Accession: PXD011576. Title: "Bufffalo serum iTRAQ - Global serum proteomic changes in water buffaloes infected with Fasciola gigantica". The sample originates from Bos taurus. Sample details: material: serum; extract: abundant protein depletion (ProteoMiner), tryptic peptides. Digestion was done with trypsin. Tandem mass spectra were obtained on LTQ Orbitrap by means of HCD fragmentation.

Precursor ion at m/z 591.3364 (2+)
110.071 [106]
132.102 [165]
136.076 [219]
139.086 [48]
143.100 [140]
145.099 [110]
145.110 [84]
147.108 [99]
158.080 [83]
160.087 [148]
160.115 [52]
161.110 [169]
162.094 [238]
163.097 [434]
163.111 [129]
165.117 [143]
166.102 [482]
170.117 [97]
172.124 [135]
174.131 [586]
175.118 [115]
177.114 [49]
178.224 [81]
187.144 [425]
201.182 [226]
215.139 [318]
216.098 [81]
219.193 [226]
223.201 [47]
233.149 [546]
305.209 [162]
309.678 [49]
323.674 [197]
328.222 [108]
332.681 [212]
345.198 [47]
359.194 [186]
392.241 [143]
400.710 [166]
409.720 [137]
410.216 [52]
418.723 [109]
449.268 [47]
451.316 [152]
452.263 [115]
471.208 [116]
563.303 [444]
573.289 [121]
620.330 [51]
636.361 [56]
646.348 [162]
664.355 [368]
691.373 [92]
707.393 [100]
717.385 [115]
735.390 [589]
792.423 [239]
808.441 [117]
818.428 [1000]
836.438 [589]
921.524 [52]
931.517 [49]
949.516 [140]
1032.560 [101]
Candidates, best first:
1) [+304.2054]-SGNTATLTI | high
Modifications: an iTRAQ 8-plex tag on the N-terminus
Mass error: -2.0 ppm
Intensity explained: 45%
Order not fixed by the main ion series: none
Ions assigned: 132.102 = y1; 215.139 = y2-H2O; 216.098 = int NT; 233.149 = y2; 305.209 = tag ion; 328.222 = y3-H2O; 392.241 = b1; 449.268 = b2; 563.303 = b3; 636.361 = a4; 646.348 = b4-H2O; 664.355 = b4; 707.393 = a5; 717.385 = b5-H2O; 735.390 = b5; 808.441 = a6; 818.428 = b6-H2O; 836.438 = b6; 921.524 = a7; 931.517 = b7-H2O; 949.516 = b7; 1032.560 = b8-H2O